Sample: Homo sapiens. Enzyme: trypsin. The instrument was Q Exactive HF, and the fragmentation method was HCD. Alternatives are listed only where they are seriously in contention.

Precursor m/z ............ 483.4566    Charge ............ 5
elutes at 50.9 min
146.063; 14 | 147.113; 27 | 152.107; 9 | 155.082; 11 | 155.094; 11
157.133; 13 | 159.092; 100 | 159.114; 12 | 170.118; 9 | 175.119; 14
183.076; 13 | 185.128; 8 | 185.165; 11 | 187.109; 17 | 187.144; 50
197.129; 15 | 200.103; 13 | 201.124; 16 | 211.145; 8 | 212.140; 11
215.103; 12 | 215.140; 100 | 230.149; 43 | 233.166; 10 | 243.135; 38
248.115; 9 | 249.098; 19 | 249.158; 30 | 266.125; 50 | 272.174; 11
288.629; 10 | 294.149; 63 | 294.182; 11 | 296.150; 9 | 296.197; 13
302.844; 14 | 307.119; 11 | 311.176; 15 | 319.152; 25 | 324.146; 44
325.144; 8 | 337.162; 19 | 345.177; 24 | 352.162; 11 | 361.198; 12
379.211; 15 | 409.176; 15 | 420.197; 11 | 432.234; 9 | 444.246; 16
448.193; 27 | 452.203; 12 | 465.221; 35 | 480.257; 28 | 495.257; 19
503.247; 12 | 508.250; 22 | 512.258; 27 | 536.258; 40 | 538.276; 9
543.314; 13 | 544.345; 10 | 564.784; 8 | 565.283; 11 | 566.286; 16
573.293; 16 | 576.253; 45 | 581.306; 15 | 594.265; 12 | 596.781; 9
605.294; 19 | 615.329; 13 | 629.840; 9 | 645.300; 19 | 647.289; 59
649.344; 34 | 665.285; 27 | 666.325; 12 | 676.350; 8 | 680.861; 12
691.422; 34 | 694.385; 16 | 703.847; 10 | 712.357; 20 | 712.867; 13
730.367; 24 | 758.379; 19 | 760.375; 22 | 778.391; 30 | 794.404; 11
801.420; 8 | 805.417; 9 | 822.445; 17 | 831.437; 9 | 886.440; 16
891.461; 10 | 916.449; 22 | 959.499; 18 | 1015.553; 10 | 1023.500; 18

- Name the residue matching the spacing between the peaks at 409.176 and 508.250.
  Subtraction gives 99.074, which matches the residue mass of valine (V) (99.068).

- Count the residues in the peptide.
  The peptide has 20 residues.

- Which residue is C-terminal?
  Lysine, written K.

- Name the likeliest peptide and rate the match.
  1. LEAQHQALVTLWHQLHVDM(ox)K 99%

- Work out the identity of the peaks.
  147.11 y1, 159.09 imm(W), 215.14 a2, 230.15 y2-64, 243.14 b2, 294.15 y2, 296.15 y7^3, 337.16 internal AQH, 345.18 b6-18^2, 352.16 internal HVD, 379.21 internal HQL, 409.18 y3, 444.25 y4-64, 452.20 internal WHQ, 465.22 internal AQHQ, 480.26 y8-64^2, 503.25 y8-18^2, 508.25 y4, 512.26 y8^2, 538.28 internal TLWH, 565.28 internal LWHQ, 573.29 y9-64^2, 581.31 y5-64, 596.78 y9-17^2, 605.29 y9^2, 645.30 y5, 694.39 y6-64, 703.85 y11-17^2, 712.36 y11^2, 758.38 y6, 760.38 b7-18, 778.39 b7, 822.45 y7-64, 886.44 y7, 891.46 b8, 959.50 y8-64, 1023.50 y8